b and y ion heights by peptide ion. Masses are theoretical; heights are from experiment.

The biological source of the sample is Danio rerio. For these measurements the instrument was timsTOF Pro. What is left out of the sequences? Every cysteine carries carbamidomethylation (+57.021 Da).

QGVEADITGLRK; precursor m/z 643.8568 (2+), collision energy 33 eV
285.156 24 b3
303.214 21 y2
414.198 32 b4
416.298 16 y3
473.319 33 y4
485.235 10 b5
574.367 100 y5
600.262 23 b6
687.451 25 y6
713.346 11 b7
802.478 26 y7
814.394 10 b8
873.515 48 y8
1002.558 10 y9
1101.626 9 y10
1158.648 17 y11

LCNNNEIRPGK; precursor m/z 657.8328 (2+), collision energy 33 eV
274.122 16 b2
301.187 49 y3
388.165 100 b3
457.288 65 y4
502.208 18 b4
570.372 59 y5
616.251 35 b5
699.415 46 y6
745.293 87 b6
813.458 46 y7
858.377 34 b7
927.501 15 y8
1014.479 44 b8
1041.544 90 y9

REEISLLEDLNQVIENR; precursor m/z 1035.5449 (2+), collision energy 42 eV
289.162 37 y2
531.289 37 y4
758.416 100 y6
841.478 68 b7
872.458 25 y7
985.543 51 y8
1085.547 47 b9